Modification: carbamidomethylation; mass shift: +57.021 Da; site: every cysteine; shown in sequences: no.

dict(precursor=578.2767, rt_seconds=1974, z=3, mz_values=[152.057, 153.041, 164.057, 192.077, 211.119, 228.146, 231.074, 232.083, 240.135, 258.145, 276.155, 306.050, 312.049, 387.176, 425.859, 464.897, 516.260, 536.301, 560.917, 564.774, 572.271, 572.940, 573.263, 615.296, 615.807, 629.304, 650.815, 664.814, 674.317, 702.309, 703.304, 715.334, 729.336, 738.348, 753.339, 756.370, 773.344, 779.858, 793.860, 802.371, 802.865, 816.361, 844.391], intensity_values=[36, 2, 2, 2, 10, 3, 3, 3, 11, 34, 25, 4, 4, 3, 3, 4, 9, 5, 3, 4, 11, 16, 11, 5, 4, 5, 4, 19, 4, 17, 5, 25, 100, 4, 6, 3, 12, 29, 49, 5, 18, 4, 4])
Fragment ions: 211.119 b2-NH3; 228.146 b2; 258.145 y2-H2O; 276.155 y2; 387.176 b7++; 516.260 y9++; 564.774 b10++; 572.271 precursor-H2O+++; 573.263 b5; 629.304 b11++; 664.814 b12++; 702.309 b6; 729.336 b13++; 753.339 y13++; 773.344 b7; 793.860 b14++; 844.391 b8
Top candidate: ARESEEAAQREAEEK - near certain
Elemental formula: C68H113N23O30
Precursor error: +3.4 ppm
Cleavages seen: 10 of 14
Protein match: Translation initiation factor IF-2 (infB, Q5LWL4)
Location: 86-100
Precursor neutral mass: 1731.808 Da

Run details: Organisms in this study: Alteromonas macleodii and Ruegeria pomeroyi DSS-3. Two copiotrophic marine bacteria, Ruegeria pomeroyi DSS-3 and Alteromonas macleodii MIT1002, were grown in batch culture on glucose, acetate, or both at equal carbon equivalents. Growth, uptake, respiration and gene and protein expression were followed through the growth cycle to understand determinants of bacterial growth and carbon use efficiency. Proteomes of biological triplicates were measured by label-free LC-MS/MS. The sample: strain: DSS-3; material: cells; medium: glucose + acetate. The digest was prepared with trypsin. Acquisition instrument: Orbitrap Fusion.